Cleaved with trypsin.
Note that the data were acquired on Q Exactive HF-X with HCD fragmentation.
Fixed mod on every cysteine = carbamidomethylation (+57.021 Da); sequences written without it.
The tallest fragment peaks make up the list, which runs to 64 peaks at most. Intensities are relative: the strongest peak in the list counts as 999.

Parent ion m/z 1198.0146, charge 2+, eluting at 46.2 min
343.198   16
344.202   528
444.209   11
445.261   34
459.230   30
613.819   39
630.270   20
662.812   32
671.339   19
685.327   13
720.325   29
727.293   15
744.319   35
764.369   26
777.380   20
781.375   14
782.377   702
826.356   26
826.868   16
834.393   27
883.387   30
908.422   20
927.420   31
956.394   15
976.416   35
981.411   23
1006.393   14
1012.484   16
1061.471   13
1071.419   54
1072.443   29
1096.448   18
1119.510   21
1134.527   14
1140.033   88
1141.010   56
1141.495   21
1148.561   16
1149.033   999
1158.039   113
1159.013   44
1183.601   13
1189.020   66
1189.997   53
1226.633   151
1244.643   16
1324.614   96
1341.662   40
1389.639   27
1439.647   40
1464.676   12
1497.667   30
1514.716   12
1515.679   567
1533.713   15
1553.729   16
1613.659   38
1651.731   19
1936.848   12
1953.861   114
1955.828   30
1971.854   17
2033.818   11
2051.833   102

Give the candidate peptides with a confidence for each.
SVQEGENPDDGVR(+6.02)GS(+79.97)PPEDYR(+6.02)
Chance of being right: 99%
Lower-ranked matches: none

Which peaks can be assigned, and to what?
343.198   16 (none)
344.202   528 (y2)
444.209   11 (b4)
445.261   34 (none)
459.230   30 (y3)
613.819   39 (y11-H3PO4²⁺)
630.270   20 (b6)
662.812   32 (y11²⁺)
671.339   19 (y12-H3PO4²⁺)
685.327   13 (y5)
720.325   29 (y12²⁺)
727.293   15 (b7-NH3)
744.319   35 (b7)
764.369   26 (y6-H2O)
777.380   20 (y14-H3PO4²⁺)
781.375   14 (none)
782.377   702 (y6)
826.356   26 (y14²⁺)
826.868   16 (none)
834.393   27 (y15-H3PO4²⁺)
883.387   30 (y15²⁺)
908.422   20 (y8-H3PO4)
927.420   31 (y17-H3PO4²⁺)
956.394   15 (b9)
976.416   35 (y17²⁺)
981.411   23 (none)
1006.393   14 (y8)
1012.484   16 (none)
1061.471   13 (none)
1071.419   54 (b10)
1072.443   29 (none)
1096.448   18 (y19-NH3²⁺)
1119.510   21 (none)
1134.527   14 (none)
1140.033   88 (none)
1141.010   56 (none)
1141.495   21 (none)
1148.561   16 (none)
1149.033   999 (parent-H3PO4²⁺)
1158.039   113 (none)
1159.013   44 (none)
1183.601   13 (none)
1189.020   66 (parent-H2O²⁺)
1189.997   53 (none)
1226.633   151 (y11-H3PO4)
1244.643   16 (none)
1324.614   96 (y11)
1341.662   40 (y12-H3PO4)
1389.639   27 (b13)
1439.647   40 (y12)
1464.676   12 (none)
1497.667   30 (none)
1514.716   12 (none)
1515.679   567 (b15-H3PO4)
1533.713   15 (none)
1553.729   16 (y14-H3PO4)
1613.659   38 (b15)
1651.731   19 (y14)
1936.848   12 (none)
1953.861   114 (b19-H3PO4)
1955.828   30 (none)
1971.854   17 (none)
2033.818   11 (b19-H2O)
2051.833   102 (b19)

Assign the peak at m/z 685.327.
The m/z 685.327 peak is y5, meaning the last 5 residues (PEDYR), charge 1+.

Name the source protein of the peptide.
RNA-binding protein 34 (RBM34, P42696), residues 14 to 34.

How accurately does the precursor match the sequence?
From the calculated m/z, 1198.0155, an error of -0.7 ppm follows.

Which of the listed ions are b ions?
b4, b6, b7, b9, b10, b13, b15 and b19.